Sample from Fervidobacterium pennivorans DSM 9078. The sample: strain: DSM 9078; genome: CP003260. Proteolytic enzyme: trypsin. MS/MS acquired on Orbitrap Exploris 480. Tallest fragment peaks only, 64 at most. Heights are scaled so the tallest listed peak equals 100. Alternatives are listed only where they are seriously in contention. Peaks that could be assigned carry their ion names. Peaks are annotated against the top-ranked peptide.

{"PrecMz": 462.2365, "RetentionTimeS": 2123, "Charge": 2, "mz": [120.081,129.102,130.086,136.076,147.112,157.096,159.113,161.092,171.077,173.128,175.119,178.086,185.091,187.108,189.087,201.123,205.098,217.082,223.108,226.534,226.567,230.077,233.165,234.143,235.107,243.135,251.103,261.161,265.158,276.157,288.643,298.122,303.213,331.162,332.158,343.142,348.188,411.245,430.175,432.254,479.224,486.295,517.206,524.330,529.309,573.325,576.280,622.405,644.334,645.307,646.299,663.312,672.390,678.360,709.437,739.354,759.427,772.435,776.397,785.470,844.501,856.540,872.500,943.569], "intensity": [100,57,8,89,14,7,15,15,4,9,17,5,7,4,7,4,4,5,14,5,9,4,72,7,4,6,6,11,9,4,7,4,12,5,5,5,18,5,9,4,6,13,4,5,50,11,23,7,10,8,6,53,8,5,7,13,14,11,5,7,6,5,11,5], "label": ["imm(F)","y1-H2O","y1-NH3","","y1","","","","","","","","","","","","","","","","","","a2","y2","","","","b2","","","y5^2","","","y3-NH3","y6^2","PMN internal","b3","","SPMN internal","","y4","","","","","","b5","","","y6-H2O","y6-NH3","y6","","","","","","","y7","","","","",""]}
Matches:
1. FISPMNSK | firm
Molecular formula: C41H66N10O12S; Error: +0.2 ppm; Matched intensity: 47%; Backbone bonds with an ion: 7 of 7; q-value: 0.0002; Protein match: Response regulator consisting of a CheY-like receiver domain and a Fis-type HTH domain protein (Ferpe_0854, H9UBS6); Position in protein: 155-162; Species: Fervidobacterium pennivorans; Observed mass: 922.458 Da; Residues the ladder does not order: none